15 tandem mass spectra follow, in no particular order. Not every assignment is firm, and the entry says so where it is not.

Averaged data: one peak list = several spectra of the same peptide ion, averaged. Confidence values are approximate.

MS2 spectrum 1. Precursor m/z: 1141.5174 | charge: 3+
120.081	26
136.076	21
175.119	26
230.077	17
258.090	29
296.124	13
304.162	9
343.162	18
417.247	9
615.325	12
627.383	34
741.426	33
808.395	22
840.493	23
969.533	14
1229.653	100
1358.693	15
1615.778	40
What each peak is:
mz,ion
1229.653,y10
1615.778,y13
627.383,y5
741.426,y6
258.090,internal PC(cam)
120.081,imm F
175.119,y1
840.493,y7
808.395,y13++
136.076,imm Y
343.162,b3
230.077,b2
1358.693,y11
969.533,y8
615.325,y10++
304.162,y2
417.247,y3
Peptide call: NDLSYAGNFLN(deam)MMFSTPC(cam)EPYEVNPILER
P(correct): 45%
Also possible: NDLSYAGN(deam)FLNMMFSTPC(cam)EPYEVNPILER (45%)
Localization is not certain.

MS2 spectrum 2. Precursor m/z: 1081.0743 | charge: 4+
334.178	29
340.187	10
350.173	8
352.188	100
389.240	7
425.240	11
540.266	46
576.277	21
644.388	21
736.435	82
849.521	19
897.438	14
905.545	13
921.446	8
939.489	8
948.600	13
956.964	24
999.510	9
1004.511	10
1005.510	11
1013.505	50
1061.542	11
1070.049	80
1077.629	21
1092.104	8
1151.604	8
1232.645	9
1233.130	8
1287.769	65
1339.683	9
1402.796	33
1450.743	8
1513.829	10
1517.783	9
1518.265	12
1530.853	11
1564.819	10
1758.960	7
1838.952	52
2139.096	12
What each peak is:
mz,ion
736.435,y6
1070.049,b21++
1287.769,y11
1013.505,b20++
540.266,internal PIDVD
1402.796,y12
956.964,b19++
644.388,y11++
1077.629,y9
576.277,b5
849.521,y7
2139.096,b21
1530.853,y13
1061.542,b21-NH3++
425.240,internal PIDV
340.187,internal PIE
1513.829,y13-NH3
1339.683,b26++
1092.104,y19++
921.446,b18++
1758.960,y15
389.240,y3
Peptide call: NFGKEPALFAGLDHATGDAIIPIDVDLQDPIEVIPHLIEK
P(correct): 90%
Formula: C198H310N48O60

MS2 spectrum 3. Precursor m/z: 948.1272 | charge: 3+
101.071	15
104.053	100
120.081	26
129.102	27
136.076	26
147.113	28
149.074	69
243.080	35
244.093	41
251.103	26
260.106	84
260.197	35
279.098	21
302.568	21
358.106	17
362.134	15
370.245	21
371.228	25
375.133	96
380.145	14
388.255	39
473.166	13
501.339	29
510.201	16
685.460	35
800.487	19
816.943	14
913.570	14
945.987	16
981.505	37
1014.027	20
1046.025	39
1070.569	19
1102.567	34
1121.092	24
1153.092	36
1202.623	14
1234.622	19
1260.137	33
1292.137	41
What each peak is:
mz,ion
104.053,imm M
375.133,b3
260.106,b2
244.093,internal QD
388.255,y3
1046.025,y18++
981.505,y17++
1153.092,y20++
260.197,y2
243.080,b2-NH3
685.460,y6
1102.567,y19++
501.339,y4
147.113,y1
129.102,y1-H2O
136.076,imm Y
251.103,internal DY-CO
371.228,y3-NH3
1121.092,y20-CH4SO++
370.245,y3-H2O
279.098,internal DY
1014.027,y18-CH4SO++
1234.622,y21++
800.487,y7
1070.569,y19-CH4SO++
358.106,b3-NH3
945.987,y16++
101.071,imm Q
362.134,internal DYT-H2O
380.145,internal DYT
1202.623,y21-CH4SO++
913.570,y8
816.943,y14++
Peptide call: MQDYTLEAEEGRDMM(ox)LLDALIQLK
P(correct): 60%
Also possible: MQDYTLEAEEGRDM(ox)MLLDALIQLK (40%)
Localization is not certain.

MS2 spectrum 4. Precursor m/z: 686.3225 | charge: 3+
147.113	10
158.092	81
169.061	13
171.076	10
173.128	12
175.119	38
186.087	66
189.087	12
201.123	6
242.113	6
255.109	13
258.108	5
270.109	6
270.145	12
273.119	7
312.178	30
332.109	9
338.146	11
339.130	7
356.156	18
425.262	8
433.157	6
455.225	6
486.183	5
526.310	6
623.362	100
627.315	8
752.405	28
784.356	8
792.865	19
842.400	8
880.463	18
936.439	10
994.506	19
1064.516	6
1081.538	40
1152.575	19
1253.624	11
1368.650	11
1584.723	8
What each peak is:
mz,ion
623.362,y5
158.092,a2
186.087,b2
1081.538,y9
175.119,y1
312.178,y2
752.405,y6
994.506,y8
1152.575,y10
792.865,y14++
356.156,b4-H2O
880.463,y7
255.109,b3-H2O
169.061,b2-NH3
173.128,internal TV-CO
189.087,internal ST
1253.624,y11
1368.650,y12
171.076,internal ST-H2O
936.439,y17++
332.109,internal SED
1584.723,y14
425.262,y3
842.400,y15++
784.356,y14-NH3++
627.315,y11++
273.119,b3
201.123,internal TV
1064.516,y9-NH3
455.225,b5-H2O
433.157,internal SEDT
526.310,y4
258.108,internal QE
Peptide call: NASTVSEDTASNQEPTLHR
P(correct): 99%
Formula: C82H133N27O35

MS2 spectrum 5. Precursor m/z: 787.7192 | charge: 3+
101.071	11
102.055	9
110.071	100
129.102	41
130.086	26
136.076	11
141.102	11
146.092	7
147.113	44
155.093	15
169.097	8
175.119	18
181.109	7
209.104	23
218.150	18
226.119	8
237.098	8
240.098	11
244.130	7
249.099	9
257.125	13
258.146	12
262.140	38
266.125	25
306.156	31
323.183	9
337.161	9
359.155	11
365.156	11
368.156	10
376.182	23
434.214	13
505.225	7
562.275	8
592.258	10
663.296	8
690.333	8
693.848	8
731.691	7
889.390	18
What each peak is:
mz,ion
110.071,imm H
147.113,y1
129.102,y1-H2O
262.140,y2
306.156,b3
130.086,y1-NH3
266.125,internal HQ
376.182,y3
209.104,internal AH
889.390,y8
434.214,b4
257.125,internal QQ
359.155,y3-NH3
101.071,imm Q
141.102,a2
592.258,y5
102.055,imm E
337.161,internal AHQ
663.296,y6
690.333,b6
169.097,b2
562.275,b5
693.848,y12++
244.130,y2-H2O
731.691,y19+++
181.109,internal AH-CO
505.225,y4
Peptide call: PAHQQQVADILRDPEASENDK
P(correct): 99%
Formula: C98H157N31O37

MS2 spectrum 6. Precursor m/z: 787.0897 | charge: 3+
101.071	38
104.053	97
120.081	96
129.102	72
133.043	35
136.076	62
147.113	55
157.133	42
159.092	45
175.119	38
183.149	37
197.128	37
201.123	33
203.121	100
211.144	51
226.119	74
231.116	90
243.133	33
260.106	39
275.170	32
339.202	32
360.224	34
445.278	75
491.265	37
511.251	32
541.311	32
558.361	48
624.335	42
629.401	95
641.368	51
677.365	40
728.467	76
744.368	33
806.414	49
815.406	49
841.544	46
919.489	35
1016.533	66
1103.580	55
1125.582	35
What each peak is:
mz,ion
203.121,a2
104.053,imm M
629.401,y6
231.116,b2
728.467,y7
445.278,y4
129.102,y1-H2O
147.113,y1
815.406,b10
558.361,y5
841.544,y8
677.365,y21+++
101.071,imm Q
133.043,imm C(cam)
744.368,b9
275.170,y2
Peptide call: MVVSGAGAAAIAC(cam)MN(deam)LLVALGLQK
P(correct): 90%
Formula: C102H179N27O30S3

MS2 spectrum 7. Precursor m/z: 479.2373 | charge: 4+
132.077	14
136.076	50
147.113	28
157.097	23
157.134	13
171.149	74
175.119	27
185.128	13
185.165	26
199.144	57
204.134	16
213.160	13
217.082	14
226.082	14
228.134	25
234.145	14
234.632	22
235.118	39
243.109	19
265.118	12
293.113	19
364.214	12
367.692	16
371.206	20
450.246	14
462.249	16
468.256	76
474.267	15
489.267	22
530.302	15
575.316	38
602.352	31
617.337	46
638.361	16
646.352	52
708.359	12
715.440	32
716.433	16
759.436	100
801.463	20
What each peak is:
mz,ion
468.256,y4
147.113,y1
234.632,y4++
371.206,y3
638.361,y6
234.145,y2
450.246,y4-H2O
Peptide call: M(ox)TDEAGEDAKLVAVPHSK
P(correct): 90%
Formula: C80H132N22O30S

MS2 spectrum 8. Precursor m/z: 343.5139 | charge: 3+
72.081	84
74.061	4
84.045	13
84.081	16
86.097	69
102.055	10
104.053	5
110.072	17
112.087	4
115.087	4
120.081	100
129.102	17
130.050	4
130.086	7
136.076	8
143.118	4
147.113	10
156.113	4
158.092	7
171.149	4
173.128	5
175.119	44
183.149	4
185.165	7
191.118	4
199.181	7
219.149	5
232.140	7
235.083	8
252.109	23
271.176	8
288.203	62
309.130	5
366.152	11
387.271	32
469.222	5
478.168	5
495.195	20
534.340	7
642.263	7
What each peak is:
mz,ion
120.081,imm F
72.081,imm V
86.097,imm L/I
288.203,y2
175.119,y1
387.271,y3
252.109,b2
495.195,b5
110.072,imm H
84.045,imm E-H2O
366.152,b4
102.055,imm E
235.083,b2-NH3
271.176,y2-NH3
642.263,b6
158.092,y1-NH3
534.340,y4
478.168,b5-NH3
309.130,b3
112.087,imm R-NH3
Peptide call: NHGGEFVLR
P(correct): 99%
Formula: C45H69N15O13

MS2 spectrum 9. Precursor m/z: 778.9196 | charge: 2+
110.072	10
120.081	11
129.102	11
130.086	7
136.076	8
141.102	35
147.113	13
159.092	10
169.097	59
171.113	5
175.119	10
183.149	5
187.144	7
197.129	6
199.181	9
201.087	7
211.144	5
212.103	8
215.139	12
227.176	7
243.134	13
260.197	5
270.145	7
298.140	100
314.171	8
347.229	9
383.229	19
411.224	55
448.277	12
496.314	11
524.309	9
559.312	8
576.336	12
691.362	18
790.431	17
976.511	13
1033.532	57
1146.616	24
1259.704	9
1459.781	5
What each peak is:
mz,ion
298.140,b3
169.097,b2
1033.532,y9
411.224,b4
141.102,a2
1146.616,y10
383.229,a4
691.362,y6
790.431,y7
976.511,y8
147.113,y1
243.134,internal EL
576.336,y5
215.139,internal EL-CO
448.277,y4
496.314,a5
129.102,y1-H2O
159.092,imm W
199.181,internal LL-CO
347.229,y3
1259.704,y11
524.309,b5
314.171,internal AEL
559.312,y5-NH3
227.176,internal LL
201.087,internal AE
270.145,a3
130.086,y1-NH3
171.113,internal LG
260.197,y2
1459.781,y13
Peptide call: PAELLGWVDQTSLK
P(correct): 99%
Formula: C71H113N17O22

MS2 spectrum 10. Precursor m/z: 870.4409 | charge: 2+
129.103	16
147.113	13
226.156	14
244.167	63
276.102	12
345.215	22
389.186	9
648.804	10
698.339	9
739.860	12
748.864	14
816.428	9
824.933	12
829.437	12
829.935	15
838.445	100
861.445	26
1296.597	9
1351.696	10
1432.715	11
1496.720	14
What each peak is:
mz,ion
838.445,p-CH4SO++
244.167,y2
861.445,p-H2O++
345.215,y3
129.103,y1-H2O
226.156,y2-H2O
1496.720,b12
748.864,b12++
147.113,y1
276.102,b2
739.860,b12-H2O++
1432.715,b12-CH4SO
648.804,b10++
1351.696,y11
698.339,b11++
1296.597,b10
389.186,b3
Peptide call: M(ox)QLNEELRHEVTPK
P(correct): 90%
Formula: C73H122N22O25S

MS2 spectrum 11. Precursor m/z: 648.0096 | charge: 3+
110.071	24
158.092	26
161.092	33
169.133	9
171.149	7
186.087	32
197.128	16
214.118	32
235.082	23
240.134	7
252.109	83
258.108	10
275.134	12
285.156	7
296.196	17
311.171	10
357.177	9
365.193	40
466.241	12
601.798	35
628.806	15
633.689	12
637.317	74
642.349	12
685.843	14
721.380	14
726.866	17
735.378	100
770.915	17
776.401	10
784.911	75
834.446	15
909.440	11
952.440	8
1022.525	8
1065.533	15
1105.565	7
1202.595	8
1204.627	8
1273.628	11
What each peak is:
mz,ion
735.378,b14++
252.109,b2
784.911,b15++
637.317,b12++
365.193,b3
601.798,b11++
161.092,y2
186.087,internal NA
214.118,internal VN
158.092,internal NA-CO
110.071,imm H
235.082,b2-NH3
726.866,b14-NH3++
296.196,internal PVV
197.128,internal PV
1065.533,b10
834.446,b16++
628.806,b12-NH3++
685.843,b13++
275.134,y3
466.241,b4
1273.628,b12
258.108,y3-NH3
776.401,b15-NH3++
169.133,internal PV-CO
357.177,y4-NH3
952.440,b9
1202.595,b11
285.156,internal VNA
Peptide call: NHLTGETQALHAPVVVNAA
P(correct): 99%
Formula: C84H136N26O27

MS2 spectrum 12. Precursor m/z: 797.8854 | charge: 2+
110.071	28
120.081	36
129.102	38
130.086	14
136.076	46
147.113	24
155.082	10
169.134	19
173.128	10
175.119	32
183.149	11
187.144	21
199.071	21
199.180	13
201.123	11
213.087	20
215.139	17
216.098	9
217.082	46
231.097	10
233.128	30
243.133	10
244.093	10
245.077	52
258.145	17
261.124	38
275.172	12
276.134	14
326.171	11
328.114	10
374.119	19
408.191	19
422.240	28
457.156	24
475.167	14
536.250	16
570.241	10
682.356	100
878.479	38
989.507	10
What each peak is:
mz,ion
682.356,y5
245.077,b2
217.082,a2
136.076,imm Y
129.102,y1-H2O
878.479,y7
261.124,internal PY
120.081,imm F
233.128,internal PY-CO
422.240,y3
147.113,y1
457.156,b4-H2O
187.144,internal TL-CO
213.087,internal ET-H2O
374.119,b3
408.191,internal PYF
258.145,y2-NH3
215.139,internal TL
536.250,internal PYFQ
475.167,b4
130.086,y1-NH3
276.134,internal FQ
275.172,y2
326.171,internal EPV
231.097,internal ET
989.507,y8-H2O
570.241,b5-H2O
243.133,internal LE
Peptide call: N(deam)EETLEPVPYFQK
P(correct): 99%
Formula: C73H107N15O25

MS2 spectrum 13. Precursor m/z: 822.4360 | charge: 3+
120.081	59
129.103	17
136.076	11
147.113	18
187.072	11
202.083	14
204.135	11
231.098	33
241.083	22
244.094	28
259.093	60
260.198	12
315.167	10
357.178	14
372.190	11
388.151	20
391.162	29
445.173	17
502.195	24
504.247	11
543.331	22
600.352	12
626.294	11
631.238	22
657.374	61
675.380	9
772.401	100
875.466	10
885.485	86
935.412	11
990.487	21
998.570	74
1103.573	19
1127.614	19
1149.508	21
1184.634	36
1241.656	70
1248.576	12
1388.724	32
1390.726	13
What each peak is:
mz,ion
120.081,imm F
147.113,y1
129.103,y1-H2O
202.083,b2
1390.726,y13
136.076,imm Y
204.135,y2
372.190,b4
315.167,b3
Peptide call: NSIGIVTYLNPFIGHHNGDIVGK
P(correct): 90%
Formula: C112H173N31O32

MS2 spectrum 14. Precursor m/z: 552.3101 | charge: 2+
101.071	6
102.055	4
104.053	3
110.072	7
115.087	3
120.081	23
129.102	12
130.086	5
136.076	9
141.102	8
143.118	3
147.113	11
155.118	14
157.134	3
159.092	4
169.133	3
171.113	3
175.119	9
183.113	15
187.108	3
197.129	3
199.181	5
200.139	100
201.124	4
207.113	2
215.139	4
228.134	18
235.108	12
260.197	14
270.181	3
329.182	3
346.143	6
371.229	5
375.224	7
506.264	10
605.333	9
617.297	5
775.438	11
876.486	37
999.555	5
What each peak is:
mz,ion
200.139,a2
876.486,y8
228.134,b2
260.197,y2
129.102,y1-H2O
147.113,y1
775.438,y7
506.264,y4
605.333,y5
375.224,y3
346.143,internal VMD
371.229,internal TGIV
130.086,y1-NH3
215.139,internal IT
143.118,internal GI-CO
197.129,internal IT-H2O
329.182,b3
171.113,internal GI
270.181,internal GIV
104.053,imm M
Peptide call: NITGIVMDLK
P(correct): 99%
Formula: C48H86N12O15S

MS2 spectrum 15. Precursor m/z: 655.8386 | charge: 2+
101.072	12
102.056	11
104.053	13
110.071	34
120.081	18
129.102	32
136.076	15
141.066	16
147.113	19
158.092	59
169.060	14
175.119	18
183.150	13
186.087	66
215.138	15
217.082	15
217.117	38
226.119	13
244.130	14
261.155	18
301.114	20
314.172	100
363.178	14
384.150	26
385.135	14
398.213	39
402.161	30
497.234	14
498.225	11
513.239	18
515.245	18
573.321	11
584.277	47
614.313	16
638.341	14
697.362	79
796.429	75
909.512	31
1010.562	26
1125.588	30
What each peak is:
mz,ion
697.362,y6
796.429,y7
186.087,b2
158.092,a2
584.277,y5
398.213,y3
110.071,imm H
129.102,y1-H2O
909.512,y8
1125.588,y10
402.161,b4
1010.562,y9
384.150,b4-H2O
301.114,b3
147.113,y1
513.239,y4
261.155,y2
515.245,b5
614.313,b6
215.138,internal TL
217.082,internal DT
244.130,y2-NH3
497.234,b5-H2O
385.135,b4-NH3
169.060,b2-NH3
Peptide call: NADTLVIADHNK
P(correct): 99%
Formula: C55H91N17O20

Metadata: organism=Escherichia coli. Fragmentation type: HCD.